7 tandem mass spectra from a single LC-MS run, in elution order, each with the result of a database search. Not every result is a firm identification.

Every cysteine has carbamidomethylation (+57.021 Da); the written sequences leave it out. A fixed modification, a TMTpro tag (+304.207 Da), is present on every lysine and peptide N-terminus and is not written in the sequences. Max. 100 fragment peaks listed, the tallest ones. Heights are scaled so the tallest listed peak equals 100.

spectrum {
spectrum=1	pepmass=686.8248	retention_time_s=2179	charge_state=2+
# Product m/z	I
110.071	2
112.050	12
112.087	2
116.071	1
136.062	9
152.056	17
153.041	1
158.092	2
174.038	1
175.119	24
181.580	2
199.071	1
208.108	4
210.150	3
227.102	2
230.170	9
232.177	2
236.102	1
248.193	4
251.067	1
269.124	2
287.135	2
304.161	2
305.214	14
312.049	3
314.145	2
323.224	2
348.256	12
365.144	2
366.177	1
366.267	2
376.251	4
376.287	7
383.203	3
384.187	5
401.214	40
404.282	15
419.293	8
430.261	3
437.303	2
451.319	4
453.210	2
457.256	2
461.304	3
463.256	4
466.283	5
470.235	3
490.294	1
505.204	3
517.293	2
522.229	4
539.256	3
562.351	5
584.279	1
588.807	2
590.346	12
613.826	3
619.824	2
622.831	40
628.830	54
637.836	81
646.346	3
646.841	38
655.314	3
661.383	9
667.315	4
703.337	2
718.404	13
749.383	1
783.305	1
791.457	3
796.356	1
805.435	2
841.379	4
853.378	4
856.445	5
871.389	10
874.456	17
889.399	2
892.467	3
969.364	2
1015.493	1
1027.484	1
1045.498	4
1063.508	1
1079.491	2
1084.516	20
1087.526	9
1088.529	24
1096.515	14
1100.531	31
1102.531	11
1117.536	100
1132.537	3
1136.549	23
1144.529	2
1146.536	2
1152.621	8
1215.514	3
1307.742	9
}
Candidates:
1. TPSSS(+79.97)QPER [0.45]
2. TPSS(+79.97)SQPER [0.35]
3. T(+79.97)PSSSQPER [0.05]
4. TPS(+79.97)SSQPER [0.05]
The doubt is over which residue is modified.
Fragment matches under the best match: 175.119 y1 +R; 304.161 y2 +E; 401.214 y3 +P; 783.305 y6 +SS(+79.97)Q; 590.346 b3 +TPS; 158.092 y1-NH3; 287.135 y2-NH3; 383.203 y3-H2O; 384.187 y3-NH3; 874.456 b6-H3PO4; 562.351 a3; 637.836 prec-H3PO4++; 112.087 immonium R-NH3; 305.214 whole tag

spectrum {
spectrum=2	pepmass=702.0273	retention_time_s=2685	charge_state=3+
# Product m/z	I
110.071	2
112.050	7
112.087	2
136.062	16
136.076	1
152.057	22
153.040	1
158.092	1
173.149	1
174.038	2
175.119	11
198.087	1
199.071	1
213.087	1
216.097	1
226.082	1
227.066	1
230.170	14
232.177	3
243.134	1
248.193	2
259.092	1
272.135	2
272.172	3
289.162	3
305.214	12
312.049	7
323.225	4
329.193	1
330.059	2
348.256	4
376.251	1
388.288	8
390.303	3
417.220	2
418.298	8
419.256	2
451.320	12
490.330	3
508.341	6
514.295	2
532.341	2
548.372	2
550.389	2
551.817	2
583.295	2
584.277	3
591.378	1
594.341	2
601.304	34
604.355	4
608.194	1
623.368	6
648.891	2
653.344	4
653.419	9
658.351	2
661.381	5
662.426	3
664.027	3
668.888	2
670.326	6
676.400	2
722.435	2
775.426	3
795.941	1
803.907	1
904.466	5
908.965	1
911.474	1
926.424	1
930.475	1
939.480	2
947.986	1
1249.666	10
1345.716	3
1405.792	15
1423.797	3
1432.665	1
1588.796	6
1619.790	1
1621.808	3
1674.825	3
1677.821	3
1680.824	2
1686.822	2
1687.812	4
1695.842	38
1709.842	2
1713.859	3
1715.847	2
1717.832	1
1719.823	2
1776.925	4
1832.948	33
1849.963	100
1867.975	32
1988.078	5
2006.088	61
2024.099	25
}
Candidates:
1. INENEKS(+79.97)PSQNR [0.99]
Share of listed intensity explained: 20% | Bonds covered: 10 of 11
Fragment matches: 175.119 y1 +R; 289.162 y2 +N; 417.220 y3 +Q; 601.304 y5 +PS; 418.298 b1 +I; 532.341 b2 +N; 661.381 b3 +E; 775.426 b4 +N; 904.466 b5 +E; 668.888 b6++ +K; 158.092 y1-NH3; 272.135 y2-NH3; 583.295 y5-H2O; 584.277 y5-NH3; 670.326 y6-H3PO4; 551.817 y7-H3PO4++; 1345.716 y9-H3PO4; 1588.796 y11-H3PO4; 1405.792 b7-H3PO4; 390.303 a1; 112.087 immonium R-NH3; 305.214 whole tag

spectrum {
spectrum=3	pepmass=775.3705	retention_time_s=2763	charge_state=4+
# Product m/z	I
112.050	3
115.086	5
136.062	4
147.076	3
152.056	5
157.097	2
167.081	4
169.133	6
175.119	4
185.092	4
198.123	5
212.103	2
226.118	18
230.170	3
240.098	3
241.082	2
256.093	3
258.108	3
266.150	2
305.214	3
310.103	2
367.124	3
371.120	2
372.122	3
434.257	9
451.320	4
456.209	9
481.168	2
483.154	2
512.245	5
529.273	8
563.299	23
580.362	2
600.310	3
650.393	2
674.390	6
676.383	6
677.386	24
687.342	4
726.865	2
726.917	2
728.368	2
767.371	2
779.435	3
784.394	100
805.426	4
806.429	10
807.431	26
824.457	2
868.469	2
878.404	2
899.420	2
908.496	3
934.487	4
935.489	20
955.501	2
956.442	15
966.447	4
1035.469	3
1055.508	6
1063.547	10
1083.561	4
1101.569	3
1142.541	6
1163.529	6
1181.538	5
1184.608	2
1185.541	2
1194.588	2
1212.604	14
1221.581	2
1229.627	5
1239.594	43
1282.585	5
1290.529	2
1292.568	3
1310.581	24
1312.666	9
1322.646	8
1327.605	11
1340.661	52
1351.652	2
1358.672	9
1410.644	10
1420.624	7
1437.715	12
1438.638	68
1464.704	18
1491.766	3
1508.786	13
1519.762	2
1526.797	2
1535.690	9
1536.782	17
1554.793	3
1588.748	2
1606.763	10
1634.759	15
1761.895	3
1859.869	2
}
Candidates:
1. SRGS(+79.97)GHSQEQPVPQPSVGDPSAPQER [0.55]
2. S(+79.97)RGSGHSQEQPVPQPSVGDPSAPQER [0.40]
The doubt is over which residue is modified.
Fragment matches under the best match: 175.119 y1 +R; 529.273 y4 +PQE; 600.310 y5 +A; 687.342 y6 +S; 784.394 y7 +P; 899.420 y8 +D; 956.442 y9 +G; 1055.508 y10 +V; 1142.541 y11 +S; 1239.594 y12 +P; 1464.704 y14 +PQ; 966.447 b6; 1181.538 b8 +SQ; 1310.581 b9 +E; 1438.638 b10 +Q; 1535.690 b11 +P; 1634.759 b12 +V; 1859.869 b14 +PQ; 512.245 y4-NH3; 767.371 y7-NH3; 1221.581 y12-H2O; 674.390 b4-H3PO4; 868.469 b6-H3PO4; 955.501 b7-H3PO4; 1035.469 b7-H2O; 1083.561 b8-H3PO4; 1163.529 b8-H2O; 1212.604 b9-H3PO4; 1292.568 b9-H2O; 1340.661 b10-H3PO4; 1420.624 b10-H2O; 1437.715 b11-H3PO4; 1536.782 b12-H3PO4; 1761.895 b14-H3PO4; 1282.585 a9; 1410.644 a10; 1606.763 a12; 157.097 int VG; 167.081 int PS-H2O; 185.092 int PS; 198.123 int QP-CO; 226.118 int QP; 240.098 int QE-H2O; 258.108 int QE; 456.209 int PSVGD; 305.214 whole tag

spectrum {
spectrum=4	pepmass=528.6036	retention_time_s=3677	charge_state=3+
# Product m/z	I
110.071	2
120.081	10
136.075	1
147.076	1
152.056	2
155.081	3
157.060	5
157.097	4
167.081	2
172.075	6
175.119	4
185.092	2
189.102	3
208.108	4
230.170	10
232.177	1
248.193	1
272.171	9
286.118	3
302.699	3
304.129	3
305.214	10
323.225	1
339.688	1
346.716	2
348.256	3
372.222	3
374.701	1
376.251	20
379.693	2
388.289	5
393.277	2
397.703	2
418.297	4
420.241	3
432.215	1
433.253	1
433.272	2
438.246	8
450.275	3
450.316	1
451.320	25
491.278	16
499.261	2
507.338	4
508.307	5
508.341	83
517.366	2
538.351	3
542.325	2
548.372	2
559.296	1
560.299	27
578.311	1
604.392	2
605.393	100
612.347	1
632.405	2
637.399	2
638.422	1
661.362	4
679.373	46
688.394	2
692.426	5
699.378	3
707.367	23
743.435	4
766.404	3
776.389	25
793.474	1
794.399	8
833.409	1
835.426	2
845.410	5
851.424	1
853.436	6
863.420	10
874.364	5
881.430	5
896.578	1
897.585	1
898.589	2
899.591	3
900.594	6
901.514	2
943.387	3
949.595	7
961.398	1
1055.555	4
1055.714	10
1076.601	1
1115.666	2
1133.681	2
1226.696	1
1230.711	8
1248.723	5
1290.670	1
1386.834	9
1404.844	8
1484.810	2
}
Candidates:
1. ADS(+79.97)FSSPGK [0.90]
2. ADSFS(+79.97)SPGK [0.10]
The doubt is over which residue is modified.
Share of listed intensity explained: 53% | Bonds covered: 6 of 8
Fragment matches under the best match: 451.320 y1 +K; 508.341 y2 +G; 605.393 y3 +P; 692.426 y4 +S; 346.716 y4++; 376.251 b1 +A; 491.278 b2 +D; 560.299 b3-H3PO4; 707.367 b4-H3PO4; 794.399 b5-H3PO4; 874.364 b5-H2O; 881.430 b6-H3PO4; 961.398 b6-H2O; 348.256 a1; 155.081 int PG; 157.097 int SP-CO; 167.081 int SP-H2O; 185.092 int SP; 120.081 immonium F; 305.214 whole tag

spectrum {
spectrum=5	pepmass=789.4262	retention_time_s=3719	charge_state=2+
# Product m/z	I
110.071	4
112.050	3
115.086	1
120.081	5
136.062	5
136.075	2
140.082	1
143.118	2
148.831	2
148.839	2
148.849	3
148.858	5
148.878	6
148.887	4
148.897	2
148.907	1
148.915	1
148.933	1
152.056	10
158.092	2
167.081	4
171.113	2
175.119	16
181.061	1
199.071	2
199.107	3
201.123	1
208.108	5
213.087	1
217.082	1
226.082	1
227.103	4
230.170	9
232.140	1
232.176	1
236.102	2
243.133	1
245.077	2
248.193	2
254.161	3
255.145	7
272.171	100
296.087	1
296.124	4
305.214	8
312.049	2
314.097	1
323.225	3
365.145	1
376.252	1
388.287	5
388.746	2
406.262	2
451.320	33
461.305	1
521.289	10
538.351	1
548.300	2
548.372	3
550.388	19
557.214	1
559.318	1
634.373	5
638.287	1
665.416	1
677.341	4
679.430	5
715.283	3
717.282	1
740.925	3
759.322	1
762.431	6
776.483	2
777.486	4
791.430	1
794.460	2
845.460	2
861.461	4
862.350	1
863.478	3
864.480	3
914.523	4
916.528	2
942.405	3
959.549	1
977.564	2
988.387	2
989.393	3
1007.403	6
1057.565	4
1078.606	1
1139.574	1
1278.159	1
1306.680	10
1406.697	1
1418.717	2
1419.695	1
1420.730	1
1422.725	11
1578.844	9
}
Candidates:
1. TDLQTITNDPR [0.99]
Share of listed intensity explained: 39% | Bonds covered: 7 of 10
Fragment matches: 175.119 y1 +R; 272.171 y2 +P; 1057.565 y9; 406.262 b1 +T; 521.289 b2 +D; 634.373 b3 +L; 762.431 b4 +Q; 863.478 b5 +T; 1306.680 b9; 158.092 y1-NH3; 254.161 y2-H2O; 255.145 y2-NH3; 845.460 b5-H2O; 305.214 whole tag

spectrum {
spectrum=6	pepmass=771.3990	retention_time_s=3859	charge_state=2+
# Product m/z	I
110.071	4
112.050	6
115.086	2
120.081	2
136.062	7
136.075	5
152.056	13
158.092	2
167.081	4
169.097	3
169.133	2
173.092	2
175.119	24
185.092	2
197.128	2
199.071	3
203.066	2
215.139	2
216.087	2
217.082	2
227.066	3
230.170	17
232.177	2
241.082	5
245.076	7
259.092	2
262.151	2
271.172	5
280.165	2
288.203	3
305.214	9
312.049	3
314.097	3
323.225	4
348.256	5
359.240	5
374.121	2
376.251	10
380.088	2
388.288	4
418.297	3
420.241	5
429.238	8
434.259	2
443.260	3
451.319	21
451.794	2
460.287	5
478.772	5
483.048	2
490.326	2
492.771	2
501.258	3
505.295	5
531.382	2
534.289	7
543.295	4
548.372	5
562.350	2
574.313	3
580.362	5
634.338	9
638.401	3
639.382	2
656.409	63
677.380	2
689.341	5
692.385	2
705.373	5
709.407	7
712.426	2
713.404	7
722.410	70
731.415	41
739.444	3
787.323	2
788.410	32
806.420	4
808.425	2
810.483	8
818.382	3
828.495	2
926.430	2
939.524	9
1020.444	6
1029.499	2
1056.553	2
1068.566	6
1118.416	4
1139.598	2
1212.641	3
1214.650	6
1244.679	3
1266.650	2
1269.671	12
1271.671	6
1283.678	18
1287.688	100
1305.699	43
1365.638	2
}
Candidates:
1. AEEAT(+79.97)PVTALR [0.99]
Share of listed intensity explained: 36% | Bonds covered: 9 of 10
Fragment matches: 175.119 y1 +R; 288.203 y2 +L; 359.240 y3 +A; 460.287 y4 +T; 656.409 y6 +PV; 376.251 b1 +A; 505.295 b2 +E; 634.338 b3 +E; 705.373 b4 +A; 158.092 y1-NH3; 443.260 y4-NH3; 638.401 y6-H2O; 639.382 y6-NH3; 739.444 y7-H3PO4; 810.483 y8-H3PO4; 939.524 y9-H3PO4; 1068.566 y10-H3PO4; 788.410 b5-H3PO4; 348.256 a1; 677.380 a4; 722.410 prec-H3PO4++; 305.214 whole tag

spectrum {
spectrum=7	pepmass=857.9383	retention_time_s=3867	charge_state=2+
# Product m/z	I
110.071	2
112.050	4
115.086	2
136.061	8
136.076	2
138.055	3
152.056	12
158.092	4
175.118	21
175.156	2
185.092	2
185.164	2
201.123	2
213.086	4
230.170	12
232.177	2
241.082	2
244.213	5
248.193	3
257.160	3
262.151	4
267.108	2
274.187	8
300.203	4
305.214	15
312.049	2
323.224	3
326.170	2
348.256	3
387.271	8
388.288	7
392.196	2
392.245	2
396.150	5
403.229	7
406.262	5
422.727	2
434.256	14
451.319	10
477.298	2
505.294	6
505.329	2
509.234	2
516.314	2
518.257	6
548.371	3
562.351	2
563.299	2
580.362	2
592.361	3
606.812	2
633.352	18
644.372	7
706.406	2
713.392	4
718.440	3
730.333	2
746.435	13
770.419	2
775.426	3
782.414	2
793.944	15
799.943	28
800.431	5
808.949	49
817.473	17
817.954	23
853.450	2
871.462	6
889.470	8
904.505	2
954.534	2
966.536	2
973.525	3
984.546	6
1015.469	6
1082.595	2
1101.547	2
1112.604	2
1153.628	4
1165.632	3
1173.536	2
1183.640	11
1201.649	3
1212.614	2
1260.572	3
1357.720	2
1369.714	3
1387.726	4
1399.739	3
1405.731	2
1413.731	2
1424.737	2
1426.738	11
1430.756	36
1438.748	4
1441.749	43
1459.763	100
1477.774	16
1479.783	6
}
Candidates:
1. EAQLASS(+79.97)QEIVR [0.99]
Share of listed intensity explained: 32% | Bonds covered: 11 of 11
Fragment matches: 175.118 y1 +R; 274.187 y2 +V; 387.271 y3 +I; 516.314 y4 +E; 644.372 y5 +Q; 434.256 b1 +E; 505.294 b2 +A; 633.352 b3 +Q; 746.435 b4 +L; 817.473 b5 +A; 904.505 b6 +S; 158.092 y1-NH3; 257.160 y2-NH3; 713.392 y6-H3PO4; 800.431 y7-H3PO4; 871.462 y8-H3PO4; 984.546 y9-H3PO4; 1112.604 y10-H3PO4; 1183.640 y11-H3PO4; 973.525 b7-H3PO4; 406.262 a1; 477.298 a2; 718.440 a4; 808.949 prec-H3PO4++; 305.214 whole tag

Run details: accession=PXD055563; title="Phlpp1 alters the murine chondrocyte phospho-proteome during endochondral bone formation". The sample comes from Mus musculus. The sample: material: chondrocytes; extract: phosphopeptide enriched (Fe-NTA); fraction: 07. Protease: trypsin. For these measurements the instrument was Orbitrap Fusion Lumos.